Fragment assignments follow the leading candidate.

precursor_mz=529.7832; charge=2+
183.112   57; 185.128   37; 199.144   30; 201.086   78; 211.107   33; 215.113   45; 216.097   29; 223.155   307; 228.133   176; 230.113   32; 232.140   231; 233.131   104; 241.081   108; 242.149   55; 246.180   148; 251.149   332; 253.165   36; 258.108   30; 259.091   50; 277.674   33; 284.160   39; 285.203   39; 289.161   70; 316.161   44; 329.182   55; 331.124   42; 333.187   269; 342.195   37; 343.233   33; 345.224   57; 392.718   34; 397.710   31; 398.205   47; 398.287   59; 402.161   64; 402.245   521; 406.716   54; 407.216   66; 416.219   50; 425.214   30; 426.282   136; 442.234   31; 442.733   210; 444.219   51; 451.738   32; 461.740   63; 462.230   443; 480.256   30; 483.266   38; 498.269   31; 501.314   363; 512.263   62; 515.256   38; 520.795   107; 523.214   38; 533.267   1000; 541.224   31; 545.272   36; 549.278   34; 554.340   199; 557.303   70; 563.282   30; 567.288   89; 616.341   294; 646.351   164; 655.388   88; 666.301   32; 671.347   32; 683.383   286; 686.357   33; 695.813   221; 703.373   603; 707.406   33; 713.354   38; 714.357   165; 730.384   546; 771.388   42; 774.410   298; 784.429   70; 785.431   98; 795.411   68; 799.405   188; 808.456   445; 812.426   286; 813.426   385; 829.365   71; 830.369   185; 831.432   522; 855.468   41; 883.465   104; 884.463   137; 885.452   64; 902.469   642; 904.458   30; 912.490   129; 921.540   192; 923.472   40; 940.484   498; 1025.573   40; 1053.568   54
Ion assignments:
215.113	y2-NH3
228.133	b3
232.140	y2
329.182	b4
331.124	int TND
345.224	y3
402.161	int ATND
402.245	y4
407.216	y8-H2O++
416.219	y8++
425.214	b5-H2O
442.733	y9-H2O++
451.738	y9++
501.314	y5
541.224	b6-NH3
616.341	y6
713.354	y7-NH3
730.384	y7
813.426	y8-H2O
831.432	y8
902.469	y9
Suggested sequence: GVATNDVGIGR
Estimated probability: 99%
Modifications: none | Molecular formula: C43H75N15O16 | Calculated mass: 1057.5516 Da | Error: +0.2 ppm | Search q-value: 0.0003 | Source protein: Electron transfer flavoprotein-ubiquinone oxidoreductase (CTHT_0042730, G0SAL7) | Protein positions: 243-253 | Observed mass: 1057.552 Da | Order not fixed by the main ion series: G1-V2, G10-R11
Looks chimeric with: IRGVQEEAGLAETGR (3+), giving y3 333.187, b4 426.282, y4 462.230, y5 533.267, b5 554.340, y6 646.351, b6 683.383, y7 703.373, y8 774.410, b7 812.426, b8 883.465, b9 940.484, b10 1053.568

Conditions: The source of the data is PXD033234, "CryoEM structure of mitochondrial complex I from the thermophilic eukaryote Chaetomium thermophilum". Derived from Thermochaetoides thermophila. Mitochondrial complex I was purified from the thermophilic fungus Chaetomium thermophilum for a cryo-EM structure study. A single proteomic run checks the protein composition of the purified complex. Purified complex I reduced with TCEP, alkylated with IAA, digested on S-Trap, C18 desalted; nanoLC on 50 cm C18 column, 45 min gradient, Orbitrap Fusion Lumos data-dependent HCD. Conditions of this sample: material: purified mitochondrial complex I. Cleaved with trypsin. Fragmentation by HCD; spectra measured on Orbitrap Fusion Lumos.